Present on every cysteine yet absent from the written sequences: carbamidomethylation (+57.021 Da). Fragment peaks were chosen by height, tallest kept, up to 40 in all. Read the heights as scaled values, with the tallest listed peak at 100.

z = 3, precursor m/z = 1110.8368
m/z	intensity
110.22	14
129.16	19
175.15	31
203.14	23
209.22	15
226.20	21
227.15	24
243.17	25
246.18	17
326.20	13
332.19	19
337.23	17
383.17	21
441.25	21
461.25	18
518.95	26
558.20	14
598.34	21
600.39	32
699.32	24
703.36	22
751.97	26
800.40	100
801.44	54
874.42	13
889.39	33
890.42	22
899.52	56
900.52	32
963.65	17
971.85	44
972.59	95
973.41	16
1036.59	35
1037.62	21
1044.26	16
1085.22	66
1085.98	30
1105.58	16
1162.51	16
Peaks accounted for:
* 175.15 = y1
* 246.18 = y2
* 383.17 = y3
* 598.34 = y5
* 699.32 = y6
* 800.40 = y7
* 899.52 = y8
* 1036.59 = y9
* 518.95 = y9^2
* 600.39 = y10^2
* 971.85 = y17^2
* 1085.22 = y19^2
* 203.14 = b2
* 332.19 = b3
* 461.25 = b4
* 703.36 = b6
* 889.39 = b7
* 1162.51 = b10
* 558.20 = b5-NH3
* 110.22 = immonium H
* 801.44 = y7+i
* 890.42 = b7+i
* 900.52 = y8+i
* 1037.62 = y9+i
Best hit: MAEENKWTATPEPVEDTSDYHVTTSQHAR - almost certain
Modifications: none
Chemical formula: C141H212N40O52S
Calculated mass: 3329.4895 Da
Precursor error: -0.3 ppm
Matched intensity: 66%
Backbone bonds with an ion: 16 of 28
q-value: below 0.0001
Measured neutral mass: 3329.489 Da
Order not fixed by the main ion series: M1-A2, N5-K6, T8-T10, P11-E12, P13-D19, S25-Q26

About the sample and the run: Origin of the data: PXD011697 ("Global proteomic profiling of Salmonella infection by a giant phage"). The sample: organism: Salmonella enterica serovar Typhimurium; material: cells; medium: M9CA medium with glucose. Proteins were cut into peptides with trypsin. Acquisition was done on Orbitrap Fusion Lumos. MS2 resolution: low (0.5 m/z tolerance).